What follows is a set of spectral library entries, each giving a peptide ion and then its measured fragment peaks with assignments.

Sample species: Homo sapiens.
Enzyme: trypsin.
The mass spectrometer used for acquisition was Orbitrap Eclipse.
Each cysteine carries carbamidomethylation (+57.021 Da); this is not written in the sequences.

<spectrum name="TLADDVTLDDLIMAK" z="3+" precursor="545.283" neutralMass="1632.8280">
<x>181.539 181.544 187.144 201.123 215.139 218.150 229.118 286.176 298.139 302.098 308.213 330.166 342.202 344.145 349.190 349.671 358.676 373.171 385.135 401.166 401.203 401.287 406.213 413.166 415.182 429.234 429.270 430.232 439.237 456.292 457.229 459.751 462.274 474.755 484.203 498.219 502.214 502.334 510.274 516.229 526.250 527.246 575.358 587.303 597.287 615.298 615.418 680.324 686.455 690.384 698.334 701.349 716.345 757.492 787.401 805.411 859.455 900.483 918.495 948.502 1001.530 1019.541 1059.482 1172.565</x>
<intensity>0.065 0.039 0.416 0.046 0.224 0.109 0.070 0.031 0.028 0.106 0.032 0.039 0.026 0.104 0.224 0.076 0.038 0.042 0.026 0.035 0.038 0.054 0.061 0.036 0.041 0.026 0.029 0.030 0.027 0.048 0.082 0.096 0.224 0.051 0.065 0.085 0.069 0.266 0.070 0.183 0.026 0.036 0.139 0.054 0.122 0.175 0.176 0.072 0.129 0.284 0.289 0.063 0.152 0.063 0.037 1.000 0.027 0.027 0.384 0.031 0.047 0.219 0.073 0.030</intensity>
<label>"" "" "a(2)" "y(2)-NH3" "b(2)" "y(2)" "int(LD)" "b(3)" "" "int(ADD)" "" "int(TLD)" "int(DLI)" "int(LDD)" "y(3)" "" "" "" "" "int(ADDV)" "b(4)" "" "" "" "int(LADD)" "int(DVTL)" "" "" "" "" "int(LDDL)" "y(8)++" "y(4)" "" "" "b(5)-H2O" "" "" "y(9)++" "b(5)" "" "" "y(5)" "a(6)" "b(6)-H2O" "b(6)" "" "" "" "y(6)" "b(7)-H2O" "y(13)-H2O++" "b(7)" "" "y(7)-H2O" "y(7)" "" "y(8)-H2O" "y(8)" "" "y(9)-H2O" "y(9)" "b(10)" "b(11)"</label>
</spectrum>
How sure: 99%

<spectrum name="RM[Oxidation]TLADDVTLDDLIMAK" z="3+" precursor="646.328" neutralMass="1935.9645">
<x>181.542 187.144 201.123 215.139 218.150 229.118 231.061 295.160 302.098 330.166 344.145 349.190 352.673 401.182 405.191 410.187 436.718 445.193 445.724 457.229 459.721 459.752 462.275 463.290 464.214 478.245 481.241 492.234 499.251 501.240 510.245 510.276 518.276 557.782 575.358 589.313 628.310 640.325 642.303 672.809 681.814 690.385 704.339 729.351 738.356 755.368 794.898 805.412 816.450 819.366 854.436 918.435 918.496 925.571 937.474 955.484 1001.472 1001.531 1012.470 1019.482 1019.544 1118.611 1362.620 1475.703</x>
<intensity>0.056 0.116 0.031 0.060 0.086 0.024 0.042 0.023 0.040 0.030 0.065 0.215 0.020 0.021 0.025 0.118 0.021 0.032 0.060 0.053 0.098 0.049 0.102 0.029 0.025 0.027 0.058 0.023 0.024 0.194 0.309 0.103 0.108 0.077 0.067 0.116 0.079 0.123 0.019 0.023 0.072 0.161 0.108 0.020 0.049 0.173 0.022 0.803 0.024 1.000 0.055 0.420 0.476 0.055 0.024 0.026 0.217 0.021 0.022 0.181 0.697 0.023 0.037 0.020</intensity>
<label>"" "int(TL-CO)" "y(2)-NH3" "int(TL)" "y(2)" "int(LD)" "int(DD)" "b(5)++" "int(ADD)" "int(TLD)" "int(LDD)" "y(3)" "b(6)++" "b(7)-H2O++" "b(3)" "b(7)++" "" "int(TLDD)" "" "int(LDDL)" "b(8)++" "y(8)++" "y(4)" "" "" "" "" "" "" "" "b(9)++" "y(9)++" "b(4)" "b(10)-H2O++" "y(5)" "b(5)" "" "parent-H2O+++" "" "b(12)-H2O++" "b(12)++" "y(6)" "b(6)" "b(13)-H2O++" "b(13)++" "b(7)-CH4SO" "b(14)++" "y(7)" "" "b(7)" "b(8)-CH4SO" "b(8)" "y(8)" "" "" "b(9)-CH4SO" "b(9)-H2O" "y(9)-H2O" "" "b(9)" "y(9)" "y(10)" "b(12)" "b(13)"</label>
</spectrum>
How sure: 99%

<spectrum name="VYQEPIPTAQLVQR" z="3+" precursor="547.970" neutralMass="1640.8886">
<x>171.113 175.119 181.097 183.149 199.108 211.144 235.144 252.135 258.109 263.139 292.130 303.178 313.193 338.135 350.219 351.695 355.162 391.198 398.204 402.247 421.172 447.762 448.254 450.236 456.767 468.246 475.236 491.257 508.945 515.331 520.241 541.967 552.831 557.367 578.313 608.345 617.294 617.352 626.361 631.310 643.390 656.435 672.377 681.382 690.386 692.356 702.383 714.427 727.413 727.915 729.871 730.378 759.344 785.429 815.475 825.459 894.517 910.468 912.528 928.479 949.464 1104.654 1122.664 1127.575</x>
<intensity>0.052 0.059 0.052 0.083 0.063 0.039 0.251 0.042 0.109 0.136 0.062 0.086 0.043 0.044 0.056 0.072 0.115 0.138 0.073 0.277 0.059 0.117 0.033 0.034 1.000 0.045 0.052 0.032 0.036 0.285 0.281 0.136 0.074 0.033 0.032 0.036 0.227 0.041 0.037 0.033 0.306 0.032 0.062 0.105 0.029 0.034 0.042 0.311 0.039 0.062 0.064 0.376 0.036 0.034 0.251 0.100 0.193 0.030 0.746 0.032 0.040 0.067 0.051 0.050</intensity>
<label>"int(PT-CO)" "y(1)" "int(PT-H2O)" "int(PI-CO)" "int(PT)" "int(PI)" "a(2)" "" "int(QE)" "b(2)" "int(YQ)" "y(2)" "" "" "" "" "int(QEP)" "b(3)" "int(PTAQ)" "y(3)" "int(YQE)" "y(8)-H2O++" "y(8)-NH3++" "" "y(8)++" "int(QEPI)" "" "" "" "y(4)" "b(4)" "parent-H2O+++" "y(10)-H2O++" "" "" "int(PIPTAQ)" "b(5)" "y(11)-H2O++" "y(11)++" "" "y(5)" "" "" "y(12)-H2O++" "y(12)++" "" "a(6)" "y(6)" "" "" "" "b(6)" "" "" "y(7)" "" "y(8)-H2O" "b(8)-H2O" "y(8)" "b(8)" "" "y(10)-H2O" "y(10)" "b(10)"</label>
</spectrum>
How sure: 99%